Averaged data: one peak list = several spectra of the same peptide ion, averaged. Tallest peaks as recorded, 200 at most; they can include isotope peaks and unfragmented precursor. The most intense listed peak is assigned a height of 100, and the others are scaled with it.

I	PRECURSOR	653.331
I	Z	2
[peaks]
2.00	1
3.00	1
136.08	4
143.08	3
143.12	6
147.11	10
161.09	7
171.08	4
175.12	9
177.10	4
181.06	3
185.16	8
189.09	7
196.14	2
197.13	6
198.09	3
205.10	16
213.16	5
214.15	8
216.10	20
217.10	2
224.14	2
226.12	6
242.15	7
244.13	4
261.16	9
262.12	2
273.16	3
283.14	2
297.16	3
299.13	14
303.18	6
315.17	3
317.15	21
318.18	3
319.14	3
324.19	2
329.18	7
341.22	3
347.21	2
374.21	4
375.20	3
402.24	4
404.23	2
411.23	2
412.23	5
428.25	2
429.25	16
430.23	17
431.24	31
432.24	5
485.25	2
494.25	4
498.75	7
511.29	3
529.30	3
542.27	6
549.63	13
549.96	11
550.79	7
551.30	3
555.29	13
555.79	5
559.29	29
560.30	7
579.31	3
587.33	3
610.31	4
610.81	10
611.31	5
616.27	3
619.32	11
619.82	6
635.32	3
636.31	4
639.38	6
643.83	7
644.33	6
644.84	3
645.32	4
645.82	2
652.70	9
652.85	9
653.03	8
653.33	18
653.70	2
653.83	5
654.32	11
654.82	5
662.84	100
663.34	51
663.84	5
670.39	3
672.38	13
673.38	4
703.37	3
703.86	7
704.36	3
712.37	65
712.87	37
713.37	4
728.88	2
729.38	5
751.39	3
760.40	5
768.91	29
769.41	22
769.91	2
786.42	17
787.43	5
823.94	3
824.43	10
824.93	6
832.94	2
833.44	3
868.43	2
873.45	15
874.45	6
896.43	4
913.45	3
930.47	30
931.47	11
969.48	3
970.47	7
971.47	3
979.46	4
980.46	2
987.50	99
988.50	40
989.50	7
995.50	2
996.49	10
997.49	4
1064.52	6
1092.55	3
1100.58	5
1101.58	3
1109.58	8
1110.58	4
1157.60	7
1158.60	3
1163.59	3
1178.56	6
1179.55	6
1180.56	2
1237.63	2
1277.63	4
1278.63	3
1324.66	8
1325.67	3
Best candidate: FGIGGSN(deam)LQGAQR (prob. 0.90)
Modifications: deamidation on N7 | Elemental formula: C55H88N18O19 | Calculated mass: 1304.6473 Da | Explained intensity: 14% | Bond coverage: 9 of 12 | Source protein: tRNA pseudouridine synthase D (truD, Q57261) | Position in protein: 165-177 | Species: Escherichia coli
Peak annotations: 431.24 -> y4, 559.29 -> y5, 653.33 -> prec²⁺, 205.10 -> b2, 672.38 -> y6, 175.12 -> y1, 970.47 -> y10-H2O, 560.30 -> y5 iso1, 542.27 -> y5-NH3, 303.18 -> y2, 653.83 -> prec²⁺ iso1, 432.24 -> y4 iso1, 673.38 -> y6 iso1, 177.10 -> a2, 374.21 -> y3, 375.20 -> b4, 318.18 -> b3, 913.45 -> y9-H2O, 971.47 -> y10-H2O iso1, 616.27 -> b7-H2O, 347.21 -> a4

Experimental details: The biological source of the sample is Escherichia coli. How were the ions fragmented? By HCD.